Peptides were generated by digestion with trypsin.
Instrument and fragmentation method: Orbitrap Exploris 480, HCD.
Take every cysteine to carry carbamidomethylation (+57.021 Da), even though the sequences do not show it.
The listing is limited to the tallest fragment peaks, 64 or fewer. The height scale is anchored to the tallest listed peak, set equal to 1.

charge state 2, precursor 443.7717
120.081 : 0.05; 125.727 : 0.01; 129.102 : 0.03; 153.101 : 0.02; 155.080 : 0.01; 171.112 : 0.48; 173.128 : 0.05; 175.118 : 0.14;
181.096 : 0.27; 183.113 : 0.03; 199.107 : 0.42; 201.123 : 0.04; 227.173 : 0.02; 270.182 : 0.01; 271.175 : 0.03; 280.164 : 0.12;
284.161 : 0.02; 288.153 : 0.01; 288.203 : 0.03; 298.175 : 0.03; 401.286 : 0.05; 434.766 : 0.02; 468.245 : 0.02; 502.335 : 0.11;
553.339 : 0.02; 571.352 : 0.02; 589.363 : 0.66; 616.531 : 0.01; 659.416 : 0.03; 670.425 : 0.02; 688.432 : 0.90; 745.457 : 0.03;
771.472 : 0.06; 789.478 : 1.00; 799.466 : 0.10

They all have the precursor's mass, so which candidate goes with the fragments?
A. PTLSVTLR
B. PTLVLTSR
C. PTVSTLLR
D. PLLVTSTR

Answer: C

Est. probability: 0.99
Annotated peaks: 175.118 -> y(1), 288.203 -> y(2), 401.286 -> y(3), 502.335 -> y(4), 589.363 -> y(5), 688.432 -> y(6), 789.478 -> y(7), 199.107 -> b(2), 298.175 -> b(3), 271.175 -> y(2)-17, 571.352 -> y(5)-18, 670.425 -> y(6)-18, 771.472 -> y(7)-18, 181.096 -> b(2)-18, 280.164 -> b(3)-18, 468.245 -> b(5)-18, 171.112 -> a(2), 270.182 -> a(3), 434.766 -> precursor-18(2+), 173.128 -> int TV-28, 183.113 -> int TV-18, 201.123 -> int TV, 227.173 -> int LL, 288.153 -> int TVS